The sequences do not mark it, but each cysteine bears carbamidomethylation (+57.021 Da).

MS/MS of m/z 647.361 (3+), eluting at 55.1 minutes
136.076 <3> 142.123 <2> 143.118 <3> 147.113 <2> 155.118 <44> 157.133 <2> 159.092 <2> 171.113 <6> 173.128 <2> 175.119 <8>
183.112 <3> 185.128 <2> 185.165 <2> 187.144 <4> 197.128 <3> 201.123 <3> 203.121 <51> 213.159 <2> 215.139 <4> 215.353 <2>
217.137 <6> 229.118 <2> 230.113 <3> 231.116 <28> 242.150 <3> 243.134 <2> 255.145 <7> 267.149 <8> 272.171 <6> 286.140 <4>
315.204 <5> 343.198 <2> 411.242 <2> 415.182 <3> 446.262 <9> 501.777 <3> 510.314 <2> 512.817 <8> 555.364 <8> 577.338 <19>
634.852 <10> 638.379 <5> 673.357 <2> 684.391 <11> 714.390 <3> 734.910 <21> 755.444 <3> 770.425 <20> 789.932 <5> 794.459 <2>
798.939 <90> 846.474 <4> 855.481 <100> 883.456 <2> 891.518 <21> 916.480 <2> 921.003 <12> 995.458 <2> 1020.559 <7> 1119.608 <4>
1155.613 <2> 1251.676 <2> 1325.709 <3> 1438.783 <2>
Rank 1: VMLGATVDELRAEGLLPR
Assignment confidence: 0.99
Bonds covered: 12 of 17; From protein: Carbamoyl phosphate synthase large chain (carB, Q0RF81); Order not shown by the fragments: T6-V7, L10-R11, A12-E13, G14-L16
Fragment assignments: 143.12 is int(LG-CO), 171.11 is int(LG), 173.13 is int(TV-CO), 175.12 is y1, 183.11 is int(TV-H2O), 201.12 is int(TV), 203.12 is a2, 215.14 is int(EL-CO), 230.11 is int(GAT), 231.12 is b2, 242.15 is int(LGA), 243.13 is int(EL), 255.15 is y2-NH3, 272.17 is y2, 343.20 is int(LGAT), 512.82 is y9++, 555.36 is y5, 577.34 is y10++, 634.85 is y11++, 734.91 is y13++, 755.44 is y7, 770.43 is y14++, 789.93 is y15-H2O++, 798.94 is y15++, 846.47 is y16-H2O++, 855.48 is y16++, 921.00 is y17++, 1251.68 is y11-NH3
Looks chimeric with: FFDGLELVEPGVQVVHR/3 at m/z 647.68, with 510.31 is y4, 794.46 is y7, 891.52 is y8, 1020.56 is y9

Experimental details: Derived from Frankia alni ACN14a. Sample conditions: strain: ACN14a. Digestion protease: trypsin. MS instrument: Q Exactive.